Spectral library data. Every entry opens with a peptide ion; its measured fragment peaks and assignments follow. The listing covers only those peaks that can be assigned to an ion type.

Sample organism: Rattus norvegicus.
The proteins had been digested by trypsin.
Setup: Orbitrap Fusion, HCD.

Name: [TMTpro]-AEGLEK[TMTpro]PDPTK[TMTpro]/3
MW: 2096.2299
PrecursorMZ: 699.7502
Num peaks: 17
305.214 25 tag ion
348.256 8 a(1)
376.251 15 b(1)
451.320 24 y(1)
505.294 12 b(2)
552.368 6 y(2)
562.315 7 b(3)
562.352 4 int EK[TMTpro]
618.876 17 b(6)²⁺
645.389 5 int K[TMTpro]PD
647.405 10 y(6)²⁺
649.420 100 y(3)
675.400 9 b(4)
724.916 47 b(8)²⁺
804.443 16 b(5)
861.500 30 y(5)
1448.825 5 b(8)
Certainty: secure, 99%

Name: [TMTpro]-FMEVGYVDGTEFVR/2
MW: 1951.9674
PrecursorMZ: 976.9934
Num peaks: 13
120.081 20 immonium F
136.076 11 immonium Y
175.119 43 y(1)
305.214 68 tag ion
421.256 15 y(3)
452.283 25 b(1)
583.323 12 b(2)
708.367 100 y(6)
712.366 22 b(3)
811.433 15 b(4)
868.456 14 b(5)
1142.548 12 y(10)
1241.614 13 y(11)
Certainty: secure, 99%